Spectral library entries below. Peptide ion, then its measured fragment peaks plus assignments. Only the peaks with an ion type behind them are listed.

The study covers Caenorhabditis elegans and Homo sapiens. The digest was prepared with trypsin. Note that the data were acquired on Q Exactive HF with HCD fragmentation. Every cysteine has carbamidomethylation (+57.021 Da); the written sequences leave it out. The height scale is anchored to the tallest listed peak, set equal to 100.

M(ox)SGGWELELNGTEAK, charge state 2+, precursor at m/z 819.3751
129.102   42 [y1-H2O]
130.086   36 [y1-NH3]
147.112   51 [y1]
159.091   64 [immonium W]
171.076   17 [b2-CH4SO]
201.122   14 [y2-NH3]
207.079   50 [a2]
218.150   40 [y2]
235.074   100 [b2]
292.095   20 [b3]
329.182   18 [y3-H2O]
347.190   14 [y3]
349.113   38 [b4]
448.239   16 [y4]
505.259   37 [y5]
507.201   22 [a5]
535.197   21 [b5]
600.236   18 [b6-CH4SO]
619.307   69 [y6]
732.392   61 [y7]
843.421   14 [y8-H2O]
861.428   77 [y8]
974.520   78 [y9]
1085.546   21 [y10-H2O]
1103.553   62 [y10]
1289.631   15 [y11]
1346.659   14 [y12]
1403.672   17 [y13]
Estimated probability: 0.99

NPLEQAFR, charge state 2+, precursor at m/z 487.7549
70.065   85 [immonium P]
84.044   9 [immonium E-H2O]
86.096   100 [immonium L/I]
87.055   6 [a1]
101.071   5 [immonium Q]
102.055   11 [immonium E]
120.081   28 [immonium F]
158.092   6 [y1-NH3]
175.119   23 [y1]
183.148   19 [internal PL-CO]
184.108   8 [a2]
195.077   7 [b2-NH3]
211.144   8 [internal PL]
212.101   8 [b2]
215.139   18 [internal LE-CO]
243.134   10 [internal LE]
307.175   4 [b3-H2O]
308.158   11 [b3-NH3]
322.186   7 [y2]
325.186   5 [b3]
393.224   13 [y3]
521.280   15 [y4]
632.312   12 [y5-H2O]
650.324   36 [y5]
763.413   12 [y6]
Estimated probability: 0.99

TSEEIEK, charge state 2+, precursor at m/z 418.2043
60.044   4 [immonium S]
74.060   100 [a1]
84.044   23 [immonium E-H2O]
84.081   15 [immonium K-NH3]
86.096   34 [immonium L/I]
101.107   2 [immonium K]
102.055   13 [immonium E]
129.102   28 [y1-H2O]
130.086   18 [y1-NH3]
147.112   37 [y1]
161.092   39 [a2]
171.076   7 [b2-H2O]
189.087   20 [b2]
199.069   3 [internal SE-H2O]
215.138   13 [internal EI-CO]
217.081   9 [internal SE]
225.121   3 [internal EI-H2O]
243.132   9 [internal EI]
258.144   13 [y2-H2O]
259.092   8 [internal EE]
276.154   14 [y2]
300.116   3 [b3-H2O]
346.124   8 [internal SEE]
389.239   6 [y3]
500.269   2 [y4-H2O]
518.279   6 [y4]
647.324   5 [y5]
734.352   2 [y6]
Estimated probability: 0.99